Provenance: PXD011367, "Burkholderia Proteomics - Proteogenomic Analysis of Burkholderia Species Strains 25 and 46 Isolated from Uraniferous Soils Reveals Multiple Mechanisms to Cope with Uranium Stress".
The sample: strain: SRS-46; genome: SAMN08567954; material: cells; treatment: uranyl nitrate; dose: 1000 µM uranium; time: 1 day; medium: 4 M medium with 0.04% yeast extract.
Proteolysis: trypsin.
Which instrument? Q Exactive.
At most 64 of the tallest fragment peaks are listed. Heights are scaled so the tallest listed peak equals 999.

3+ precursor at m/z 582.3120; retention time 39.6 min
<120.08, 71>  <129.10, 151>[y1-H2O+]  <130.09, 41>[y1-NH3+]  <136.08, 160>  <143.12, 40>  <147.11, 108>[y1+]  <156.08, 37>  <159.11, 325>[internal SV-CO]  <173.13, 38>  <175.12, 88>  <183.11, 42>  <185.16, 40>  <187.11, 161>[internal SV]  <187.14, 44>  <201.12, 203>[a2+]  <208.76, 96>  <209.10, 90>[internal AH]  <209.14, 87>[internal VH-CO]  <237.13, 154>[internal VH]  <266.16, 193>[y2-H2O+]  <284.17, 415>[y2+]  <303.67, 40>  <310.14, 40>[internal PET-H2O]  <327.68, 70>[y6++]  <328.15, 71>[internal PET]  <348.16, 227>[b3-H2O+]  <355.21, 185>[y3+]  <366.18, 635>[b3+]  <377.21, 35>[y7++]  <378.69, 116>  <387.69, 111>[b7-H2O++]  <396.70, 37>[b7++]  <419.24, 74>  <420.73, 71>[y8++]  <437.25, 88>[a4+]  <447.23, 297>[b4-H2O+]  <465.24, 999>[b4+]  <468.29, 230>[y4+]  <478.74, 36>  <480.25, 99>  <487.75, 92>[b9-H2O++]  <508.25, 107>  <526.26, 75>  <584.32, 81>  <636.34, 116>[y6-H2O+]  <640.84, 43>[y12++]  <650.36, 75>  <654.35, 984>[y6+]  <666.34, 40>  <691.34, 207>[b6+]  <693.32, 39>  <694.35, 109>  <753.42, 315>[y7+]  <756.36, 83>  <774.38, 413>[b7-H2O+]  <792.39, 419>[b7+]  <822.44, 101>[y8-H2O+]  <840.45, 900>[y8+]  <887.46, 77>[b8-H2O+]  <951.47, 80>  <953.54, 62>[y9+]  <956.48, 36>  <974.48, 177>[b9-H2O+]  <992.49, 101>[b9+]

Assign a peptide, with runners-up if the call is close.
* EVHVPETISVADLAHK: 0.99

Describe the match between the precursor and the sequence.
We calculate m/z 582.3125, so the error is -0.8 ppm.

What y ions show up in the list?
y1, y2, y3, y4, y6, y7, y8, y9 and y12.

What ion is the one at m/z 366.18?
The annotation at m/z 366.18 is b3+, which stands for the first 3 residues (EVH), charge 1+.